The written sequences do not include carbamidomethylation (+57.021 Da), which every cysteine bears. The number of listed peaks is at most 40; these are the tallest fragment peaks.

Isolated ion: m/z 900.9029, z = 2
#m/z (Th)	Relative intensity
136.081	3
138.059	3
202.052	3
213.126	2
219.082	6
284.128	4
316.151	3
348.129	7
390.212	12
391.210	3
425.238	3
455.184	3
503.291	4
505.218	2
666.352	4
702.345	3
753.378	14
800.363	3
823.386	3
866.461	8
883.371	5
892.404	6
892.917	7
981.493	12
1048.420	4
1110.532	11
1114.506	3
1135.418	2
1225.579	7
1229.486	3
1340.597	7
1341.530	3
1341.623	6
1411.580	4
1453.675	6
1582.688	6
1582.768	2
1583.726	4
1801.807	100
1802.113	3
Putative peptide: AM[Oxidation]ELDDEDISYLTNR (0.99)
Modified residues: oxidation on M2; Chemical formula: C74H117N19O31S; Matched intensity: 36%; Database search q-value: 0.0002; Observed mass: 1799.791 Da; Order not fixed by the main ion series: A1-M2, T13-R15
Identified fragments:
- 219.082: b_2
- 316.151: int(DIS)
- 390.212: y_3
- 503.291: y_4
- 666.352: y_5
- 753.378: y_6
- 866.461: y_7
- 892.404: parent-NH3++
- 981.493: y_8
- 1048.420: b_9
- 1110.532: y_9
- 1225.579: y_10
- 1340.597: y_11
- 1411.580: b_12
- 1453.675: y_12

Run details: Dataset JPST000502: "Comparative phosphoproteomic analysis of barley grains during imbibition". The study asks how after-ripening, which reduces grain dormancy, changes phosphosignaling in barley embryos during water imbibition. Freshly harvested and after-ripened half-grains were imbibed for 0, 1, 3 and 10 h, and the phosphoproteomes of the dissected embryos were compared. Experimental condition: organism: Hordeum vulgare; strain: Golden Promise; material: embryo; extract: phosphopeptide enrichment (HAMMOC, titania). Digest: trypsin. MS instrument: TripleTOF 5600.